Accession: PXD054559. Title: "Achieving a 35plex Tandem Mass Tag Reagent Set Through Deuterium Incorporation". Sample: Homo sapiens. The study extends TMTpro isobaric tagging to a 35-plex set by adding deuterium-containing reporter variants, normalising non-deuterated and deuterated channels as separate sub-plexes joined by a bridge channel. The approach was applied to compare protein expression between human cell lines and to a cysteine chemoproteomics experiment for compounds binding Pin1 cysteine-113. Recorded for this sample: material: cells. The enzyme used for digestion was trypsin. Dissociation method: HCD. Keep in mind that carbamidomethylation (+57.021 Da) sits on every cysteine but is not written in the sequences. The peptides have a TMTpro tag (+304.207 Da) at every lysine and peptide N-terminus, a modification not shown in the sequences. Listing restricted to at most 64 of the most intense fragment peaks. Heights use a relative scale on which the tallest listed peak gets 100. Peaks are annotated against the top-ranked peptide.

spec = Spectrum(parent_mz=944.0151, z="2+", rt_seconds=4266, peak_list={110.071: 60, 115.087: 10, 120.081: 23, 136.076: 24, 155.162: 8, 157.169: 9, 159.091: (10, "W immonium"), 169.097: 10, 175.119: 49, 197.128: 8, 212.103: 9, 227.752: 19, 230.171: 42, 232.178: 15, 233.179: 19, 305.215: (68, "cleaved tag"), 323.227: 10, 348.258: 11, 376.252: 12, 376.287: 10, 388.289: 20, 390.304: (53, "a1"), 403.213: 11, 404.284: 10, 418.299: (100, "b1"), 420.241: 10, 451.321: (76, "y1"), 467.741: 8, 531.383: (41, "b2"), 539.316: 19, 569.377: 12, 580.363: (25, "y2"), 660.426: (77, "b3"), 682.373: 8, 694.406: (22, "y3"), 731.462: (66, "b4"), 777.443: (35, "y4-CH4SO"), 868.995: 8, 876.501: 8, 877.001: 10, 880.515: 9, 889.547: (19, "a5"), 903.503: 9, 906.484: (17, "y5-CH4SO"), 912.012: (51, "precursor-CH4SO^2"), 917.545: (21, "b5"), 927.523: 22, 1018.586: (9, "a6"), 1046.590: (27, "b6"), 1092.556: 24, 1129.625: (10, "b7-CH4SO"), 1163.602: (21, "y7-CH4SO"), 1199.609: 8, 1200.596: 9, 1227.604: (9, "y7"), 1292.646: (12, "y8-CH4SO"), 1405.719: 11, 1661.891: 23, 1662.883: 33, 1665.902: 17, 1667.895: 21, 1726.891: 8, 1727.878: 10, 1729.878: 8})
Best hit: ILEAWEM[Oxidation]NEK - 0.99
Monoisotopic mass: 1886.0105 Da; Share of listed intensity explained: 53%; Bonds covered: 9 of 9; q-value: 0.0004; Organism: Homo sapiens; Observed mass: 1886.016 Da